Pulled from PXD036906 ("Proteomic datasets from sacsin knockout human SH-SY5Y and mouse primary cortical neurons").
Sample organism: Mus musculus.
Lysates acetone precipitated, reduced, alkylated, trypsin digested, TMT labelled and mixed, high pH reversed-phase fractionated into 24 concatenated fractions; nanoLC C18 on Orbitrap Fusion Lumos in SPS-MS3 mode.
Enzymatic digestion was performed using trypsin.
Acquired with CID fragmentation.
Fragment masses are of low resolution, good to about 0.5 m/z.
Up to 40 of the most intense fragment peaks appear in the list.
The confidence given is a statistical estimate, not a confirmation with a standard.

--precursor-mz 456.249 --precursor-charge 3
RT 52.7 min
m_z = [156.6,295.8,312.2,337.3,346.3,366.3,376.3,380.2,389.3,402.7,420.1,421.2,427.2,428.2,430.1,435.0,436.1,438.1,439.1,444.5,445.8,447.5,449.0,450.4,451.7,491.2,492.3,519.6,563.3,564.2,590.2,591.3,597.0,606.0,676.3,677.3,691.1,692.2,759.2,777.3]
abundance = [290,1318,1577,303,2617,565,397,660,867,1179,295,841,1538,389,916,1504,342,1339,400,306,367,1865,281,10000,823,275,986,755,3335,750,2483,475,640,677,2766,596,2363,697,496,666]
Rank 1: [TMT6plex]-YVALTYDHR [very strong]
Modified residues: a TMT 6/10/11-plex tag on the N-terminus
Elemental formula: C60[13C]4H96N15[15N]O17
Monoisotopic mass: 1365.7244 Da
Explained intensity: 77%
Observed mass: 1365.725 Da
Peak labels:
312.2	y2
156.6	y2++
427.2	y3
590.2	y4
295.8	y4++
691.1	y5
346.3	y5++
402.7	y6++
438.1	y7++
492.3	b2
563.3	b3
676.3	b4
777.3	b5
389.3	b5++
597.0	b8++
380.2	b5-H2O++
450.4	precursor-H2O+++
428.2	y3 isotope
564.2	b3 isotope
591.3	y4 isotope
677.3	b4 isotope
692.2	y5 isotope